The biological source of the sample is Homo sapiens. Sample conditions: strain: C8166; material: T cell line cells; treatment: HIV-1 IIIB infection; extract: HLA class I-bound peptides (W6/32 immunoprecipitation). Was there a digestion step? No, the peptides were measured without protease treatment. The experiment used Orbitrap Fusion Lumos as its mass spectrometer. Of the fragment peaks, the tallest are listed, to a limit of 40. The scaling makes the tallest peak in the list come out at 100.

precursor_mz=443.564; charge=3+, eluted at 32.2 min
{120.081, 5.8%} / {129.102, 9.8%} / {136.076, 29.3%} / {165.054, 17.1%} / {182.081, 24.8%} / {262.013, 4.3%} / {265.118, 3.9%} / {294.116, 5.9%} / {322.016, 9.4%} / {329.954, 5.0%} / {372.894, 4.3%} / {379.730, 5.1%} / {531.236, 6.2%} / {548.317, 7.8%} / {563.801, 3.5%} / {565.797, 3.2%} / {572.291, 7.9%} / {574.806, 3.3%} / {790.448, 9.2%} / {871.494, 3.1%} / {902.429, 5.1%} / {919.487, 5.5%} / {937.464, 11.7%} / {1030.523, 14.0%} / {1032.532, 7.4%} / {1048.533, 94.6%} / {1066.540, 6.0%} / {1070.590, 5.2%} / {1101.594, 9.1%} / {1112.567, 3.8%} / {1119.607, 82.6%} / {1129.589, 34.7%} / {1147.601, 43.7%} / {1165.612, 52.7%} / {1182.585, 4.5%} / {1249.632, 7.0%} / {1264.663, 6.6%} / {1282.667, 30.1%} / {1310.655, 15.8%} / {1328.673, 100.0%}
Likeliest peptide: EEARRMFKVY (0.90)
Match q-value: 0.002; Protein match: T-cell immunomodulatory protein (ITFG1, Q8TB96); Species: Homo sapiens; Measured neutral mass: 1327.670 Da
Peaks accounted for:
182.081 → y(1)
1070.590 → y(8)
1048.533 → b(8)
1147.601 → b(9)
902.429 → b(7)-H2O
1030.523 → b(8)-H2O
1129.589 → b(9)-H2O
565.797 → b(9)-NH3++
1119.607 → a(9)
1328.673 → precursor
120.081 → F immonium
136.076 → Y immonium